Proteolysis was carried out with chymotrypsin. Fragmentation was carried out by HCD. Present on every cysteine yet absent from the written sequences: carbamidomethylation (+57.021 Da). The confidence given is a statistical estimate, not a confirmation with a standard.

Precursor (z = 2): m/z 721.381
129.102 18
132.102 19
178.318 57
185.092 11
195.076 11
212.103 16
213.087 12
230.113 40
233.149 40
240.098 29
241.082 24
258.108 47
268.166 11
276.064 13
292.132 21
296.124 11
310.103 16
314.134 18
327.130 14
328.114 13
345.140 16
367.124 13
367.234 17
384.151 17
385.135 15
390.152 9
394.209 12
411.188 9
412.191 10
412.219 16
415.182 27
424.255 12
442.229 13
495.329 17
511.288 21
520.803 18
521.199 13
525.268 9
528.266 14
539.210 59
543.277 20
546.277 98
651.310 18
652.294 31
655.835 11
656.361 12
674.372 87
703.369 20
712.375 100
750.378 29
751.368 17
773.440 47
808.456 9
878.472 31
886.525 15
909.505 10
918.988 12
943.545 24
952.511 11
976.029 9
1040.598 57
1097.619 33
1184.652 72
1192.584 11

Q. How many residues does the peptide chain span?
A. Peptide length = 14 residues.

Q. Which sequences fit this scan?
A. QESGPGLVKPSETL
Estimated confidence: 99%

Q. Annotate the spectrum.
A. 132.102 is y1; 185.092 is internal PS; 212.103 is internal GPG; 230.113 is a2; 233.149 is y2; 240.098 is b2-H2O; 241.082 is b2-NH3; 258.108 is b2; 268.166 is internal PGL; 296.124 is internal PSE-H2O; 314.134 is internal PSE; 327.130 is b3-H2O; 328.114 is b3-NH3; 345.140 is b3; 367.234 is internal PGLV; 384.151 is b4-H2O; 385.135 is b4-NH3; 415.182 is internal PSET; 442.229 is internal KPSE; 495.329 is internal PGLVK; 520.803 is y10 2+; 528.266 is y5-H2O; 539.210 is b6-NH3; 546.277 is y5; 651.310 is b7-H2O; 652.294 is b7-NH3; 655.835 is b13 2+; 656.361 is y6-H2O; 674.372 is y6; 712.375 is parent-H2O 2+; 750.378 is b8-H2O; 751.368 is b8-NH3; 773.440 is y7; 878.472 is b9-H2O; 886.525 is y8; 943.545 is y9; 1040.598 is y10; 1097.619 is y11; 1184.652 is y12; 1192.584 is b12-NH3

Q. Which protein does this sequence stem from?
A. Immunoglobulin heavy variable 4-39 (IGHV4-39, P01824), residues 31 to 44 (other genes whose proteins hold it: 4).

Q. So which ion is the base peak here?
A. The ion at m/z 712.375 is parent-H2O 2+, corresponding to the whole peptide after loss of water.

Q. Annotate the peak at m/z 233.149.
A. m/z 233.149 corresponds to y2, i.e. the last 2 residues (TL), charge 1+.

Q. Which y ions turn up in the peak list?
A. y1, y2, y5, y6, y7, y8, y9, y10, y11 and y12.